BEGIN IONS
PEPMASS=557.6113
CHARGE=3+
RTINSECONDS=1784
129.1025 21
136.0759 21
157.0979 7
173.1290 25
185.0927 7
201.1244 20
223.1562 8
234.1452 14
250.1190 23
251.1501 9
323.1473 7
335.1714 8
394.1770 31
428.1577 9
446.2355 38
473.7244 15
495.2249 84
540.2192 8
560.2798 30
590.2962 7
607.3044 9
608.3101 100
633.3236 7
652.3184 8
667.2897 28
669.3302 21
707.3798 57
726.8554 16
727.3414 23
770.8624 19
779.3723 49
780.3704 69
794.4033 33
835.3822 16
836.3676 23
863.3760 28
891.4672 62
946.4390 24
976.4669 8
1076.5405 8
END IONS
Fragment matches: y2 234.1452, y3 394.1770, y4 495.2249, y5 608.3101, y6 707.3798, y7 794.4033, y8 891.4672, y8++ 446.2355, y10 1076.5405, y11++ 607.3044, y14++ 779.3723, b2 201.1244, b7 780.3704, y1-H2O 129.1025, y5-H2O 590.2962, y13-H2O++ 726.8554, y13-NH3++ 727.3414, y14-NH3++ 770.8624, b9-H2O 946.4390, b9-H2O++ 473.7244, a2 173.1290, int. PS-CO 157.0979, int. PS 185.0927, int. HGQ 323.1473
Hits:
#1 LSQEHGQPSVITC[Carbamidomethyl]SK (prob. 0.99)
Modifications: carbamidomethylation on C13
Calculated mass: 1669.8094 Da
Bond coverage: 11 of 14
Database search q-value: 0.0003
Neutral mass: 1669.812 Da

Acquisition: Digested with trypsin. The peptide ions were fragmented by HCD; the mass spectrometer was Q Exactive.